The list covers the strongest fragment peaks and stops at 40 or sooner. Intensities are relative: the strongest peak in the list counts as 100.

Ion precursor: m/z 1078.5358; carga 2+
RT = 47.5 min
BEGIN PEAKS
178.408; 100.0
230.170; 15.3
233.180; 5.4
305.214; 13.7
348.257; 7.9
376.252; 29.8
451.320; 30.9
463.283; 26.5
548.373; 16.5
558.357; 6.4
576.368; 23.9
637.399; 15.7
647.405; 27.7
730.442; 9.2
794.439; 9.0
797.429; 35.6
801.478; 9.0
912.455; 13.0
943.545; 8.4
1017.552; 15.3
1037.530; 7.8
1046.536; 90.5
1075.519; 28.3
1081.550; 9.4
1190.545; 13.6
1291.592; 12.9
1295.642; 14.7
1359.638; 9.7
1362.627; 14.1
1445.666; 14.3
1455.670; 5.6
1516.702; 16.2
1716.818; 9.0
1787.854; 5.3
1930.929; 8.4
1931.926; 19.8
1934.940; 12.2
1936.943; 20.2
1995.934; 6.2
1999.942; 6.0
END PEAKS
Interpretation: (+304.21)-ASIAM(+15.99)ATDYDC(+57.02)WK(+304.21)
Conf.: secure, 99%
Modifications: a TMTpro tag on the N-terminus, oxidation on M5, carbamidomethylation on C11 and a TMTpro tag on K13
Molecular formula: C82[13C]14H148N18[15N]4O29S2
Calculated mass: 2155.0575 Da
Error: -0.2 ppm
Share of listed intensity explained: 71%
Backbone bonds with an ion: 12 of 12
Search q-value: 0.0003
Taxon: Homo sapiens
Precursor neutral mass: 2155.057 Da
Cleavage: one end was not made by the enzyme
Residues the ladder does not order: none
Matched peaks: 305.214 [intact tag]; 348.257 [a1+]; 376.252 [b1+]; 451.320 [y1+]; 463.283 [b2+]; 548.373 [a3+]; 558.357 [b3-H2O+]; 576.368 [b3+]; 637.399 [y2+]; 647.405 [b4+]; 730.442 [b5-CH4SO+]; 794.439 [b5+]; 797.429 [y3+]; 801.478 [b6-CH4SO+]; 912.455 [y4+]; 1017.552 [b8-CH4SO+]; 1046.536 [prec-CH4SO++]; 1075.519 [y5+]; 1081.550 [b8+]; 1190.545 [y6+]; 1291.592 [y7+]; 1295.642 [b10-CH4SO+]; 1359.638 [b10+]; 1362.627 [y8+]; 1445.666 [y9-CH4SO+]; 1455.670 [b11-CH4SO+]; 1516.702 [y10-CH4SO+]; 1716.818 [y12-CH4SO+]

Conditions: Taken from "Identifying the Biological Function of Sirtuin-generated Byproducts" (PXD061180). Source organism: Homo sapiens. Conditions of this sample: strain: HCT116; material: cell lysate; extract: soluble fraction after 48-58 °C heat gradient; multiplexed treatments: water control, O-acetyl-ADP-ribose, ADP-ribose, nicotinamide, NAD, AMP (1 mM each). Enzymatic digestion was performed using trypsin. Instrument and fragmentation method: Orbitrap Fusion Lumos, HCD.